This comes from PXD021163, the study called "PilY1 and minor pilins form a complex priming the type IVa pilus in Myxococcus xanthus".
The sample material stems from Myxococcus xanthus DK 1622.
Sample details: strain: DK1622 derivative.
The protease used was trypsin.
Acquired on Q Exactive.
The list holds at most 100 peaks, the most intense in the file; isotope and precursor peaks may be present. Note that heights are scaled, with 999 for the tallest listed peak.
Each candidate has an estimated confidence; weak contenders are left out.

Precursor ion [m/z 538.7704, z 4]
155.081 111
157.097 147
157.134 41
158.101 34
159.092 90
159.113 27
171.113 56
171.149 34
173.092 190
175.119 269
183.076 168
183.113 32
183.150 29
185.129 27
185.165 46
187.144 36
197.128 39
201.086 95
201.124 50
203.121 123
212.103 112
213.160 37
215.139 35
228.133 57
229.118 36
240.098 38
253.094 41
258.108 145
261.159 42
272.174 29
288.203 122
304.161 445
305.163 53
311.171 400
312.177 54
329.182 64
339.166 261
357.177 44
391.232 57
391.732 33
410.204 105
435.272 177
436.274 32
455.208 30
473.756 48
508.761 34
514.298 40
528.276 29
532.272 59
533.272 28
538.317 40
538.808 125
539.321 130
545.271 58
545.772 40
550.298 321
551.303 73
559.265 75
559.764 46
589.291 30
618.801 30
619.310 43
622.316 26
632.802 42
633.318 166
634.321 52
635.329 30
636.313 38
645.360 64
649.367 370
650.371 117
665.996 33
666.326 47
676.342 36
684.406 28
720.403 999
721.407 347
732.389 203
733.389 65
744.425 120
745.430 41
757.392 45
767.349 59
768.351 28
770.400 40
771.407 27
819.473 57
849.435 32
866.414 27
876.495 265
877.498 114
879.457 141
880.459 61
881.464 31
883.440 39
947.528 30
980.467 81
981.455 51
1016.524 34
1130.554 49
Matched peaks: y1 at 175.119, y2 at 304.161, y4 at 532.272, y5 at 633.318, y6 at 732.389, y7 at 879.457, y8 at 1016.524, y8^2 at 508.761, y9 at 1130.554, y13^2 at 757.392, y15^2 at 883.440, y15^3 at 589.291, y16^3 at 622.316, y17^3 at 665.996, b2 at 157.097, b18-18^2 at 980.467, b2 13C at 158.101, y2 13C at 305.163, y4 13C at 533.272, y5 13C at 634.321, y5 13C2 at 635.329, y17^3 13C at 666.326, y6 13C at 733.389, y7 13C at 880.459, y7 13C2 at 881.464
Ranked matches:
1) GVMVDHGNLVNHFVTLDER, almost certain
Modified residues: none
Mass error: -0.3 ppm
Intensity explained: 24%
Cleavages seen: 12 of 18
Source protein: Non-ribosomal peptide synthase (MXAN_4414, Q1D438)
Residues: 3445-3463
Taxon: Myxococcus xanthus